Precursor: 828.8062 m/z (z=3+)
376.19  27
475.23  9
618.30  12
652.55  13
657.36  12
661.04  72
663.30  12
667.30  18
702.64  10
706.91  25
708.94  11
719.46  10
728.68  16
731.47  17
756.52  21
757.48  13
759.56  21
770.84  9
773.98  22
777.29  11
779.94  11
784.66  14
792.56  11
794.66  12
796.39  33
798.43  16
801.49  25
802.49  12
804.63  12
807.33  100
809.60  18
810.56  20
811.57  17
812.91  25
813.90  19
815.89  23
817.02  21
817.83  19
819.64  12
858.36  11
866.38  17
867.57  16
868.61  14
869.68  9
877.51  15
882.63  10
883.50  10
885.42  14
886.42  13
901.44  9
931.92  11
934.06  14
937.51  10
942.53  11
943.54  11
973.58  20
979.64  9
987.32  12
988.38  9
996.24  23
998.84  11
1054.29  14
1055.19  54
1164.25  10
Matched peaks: 376.19 y1 +K[TMT6plex], 618.30 y3 +EL, 731.47 y4 +I, 667.30 b9++, 759.56 b11++ +AI, 877.51 b13++ +VH, 934.06 b14++ +I, 998.84 b15++ +E, 1055.19 b16++ +L
Proposed peptide: [TMT6plex]-NNADLWYNLAIVHIELK[TMT6plex]
Probability: 0.90
Mods: a TMT 6/10/11-plex tag on the N-terminus and a TMT 6/10/11-plex tag on K17
Molecular formula: C110[13C]8H184N26[15N]2O30
Error: +1.0 ppm
Share of listed intensity explained: 17%
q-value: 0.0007
Source protein: Protein O-mannosyl-transferase TMTC3 (TMTC3, Q6ZXV5)
Position in protein: 595-611

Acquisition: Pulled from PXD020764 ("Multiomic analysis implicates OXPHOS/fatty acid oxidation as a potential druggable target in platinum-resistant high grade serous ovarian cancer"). Organism: Homo sapiens. Recorded for this sample: material: cells; health: high grade serous ovarian cancer; extract: acetyl-lysine peptide enrichment (acetylome); multiplexed conditions: cell line pairs (platinum-sensitive and resistant), carboplatin 8 h, 24 h or vehicle, plus bridge channel. Peptides were produced with trypsin as the protease. Instrument and fragmentation method: Orbitrap Fusion, CID. Fragments were measured at unit resolution, so match them within 0.5 m/z.